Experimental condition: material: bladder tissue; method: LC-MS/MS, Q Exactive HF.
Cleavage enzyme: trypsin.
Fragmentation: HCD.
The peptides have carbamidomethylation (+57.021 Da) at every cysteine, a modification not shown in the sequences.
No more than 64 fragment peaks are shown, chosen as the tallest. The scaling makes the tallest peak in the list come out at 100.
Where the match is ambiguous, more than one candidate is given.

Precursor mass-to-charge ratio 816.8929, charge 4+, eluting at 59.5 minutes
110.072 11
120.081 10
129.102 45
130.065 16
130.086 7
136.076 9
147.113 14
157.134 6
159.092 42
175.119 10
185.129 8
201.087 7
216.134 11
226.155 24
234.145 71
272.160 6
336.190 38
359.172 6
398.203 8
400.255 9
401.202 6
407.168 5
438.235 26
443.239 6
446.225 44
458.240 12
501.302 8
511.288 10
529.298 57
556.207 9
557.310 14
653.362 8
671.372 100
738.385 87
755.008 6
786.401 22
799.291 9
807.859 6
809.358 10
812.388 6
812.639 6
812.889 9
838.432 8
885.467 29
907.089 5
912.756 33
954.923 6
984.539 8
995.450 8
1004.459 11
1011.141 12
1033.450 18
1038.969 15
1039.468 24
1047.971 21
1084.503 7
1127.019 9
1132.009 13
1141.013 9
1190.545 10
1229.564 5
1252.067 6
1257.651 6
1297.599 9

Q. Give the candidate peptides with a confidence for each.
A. KSALEPPDMDQDAQSHASVSWVVDPKPDSK - near certain, 99%

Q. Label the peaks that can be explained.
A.
| m/z | ion |
|---|---|
| 147.11 | y1 +K |
| 234.15 | y2 +S |
| 446.23 | y4 +PD |
| 671.37 | y6 +PK |
| 336.19 | y6^2+ |
| 786.40 | y7 +D |
| 885.47 | y8 +V |
| 443.24 | y8^2+ |
| 984.54 | y9 +V |
| 1257.65 | y11 +SW |
| 912.76 | y25^3+ |
| 216.13 | b2 +KS |
| 400.26 | b4 +AL |
| 529.30 | b5 +E |
| 838.43 | b8 +PPD |
| 1084.50 | b10 +MD |
| 954.92 | b18^2+ |
| 1004.46 | b19^2+ +V |
| 1047.97 | b20^2+ +S |
| 1141.01 | b21^2+ +W |
| 1190.55 | b22^2+ +V |
| 1297.60 | b24^2+ +VD |
| 1011.14 | b28^3+ |
| 129.10 | y1-18 |
| 130.09 | y1-17 |
| 653.36 | y6-18 |
| 511.29 | b5-18 |
| 995.45 | b19-18^2+ |
| 1038.97 | b20-18^2+ |
| 1039.47 | b20-17^2+ |
| 1132.01 | b21-18^2+ |
| 501.30 | a5 |
| 812.39 | prec-18^4+ |
| 812.64 | prec-17^4+ |
| 157.13 | internal AL-28 |
| 185.13 | internal AL |
| 226.16 | internal PK |
| 272.16 | internal SAL |
| 401.20 | internal SALE |
| 438.24 | internal DPKP |
| 556.21 | internal PPDMD |
| 110.07 | H immonium |
| 159.09 | W immonium |
| 812.89 | prec-17^4+ iso1 |

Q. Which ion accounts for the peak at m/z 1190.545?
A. Assignment for m/z 1190.545: b22^2+, i.e. the first 22 residues (KSALEPPDMDQDAQSHASVSWV), charge 2+.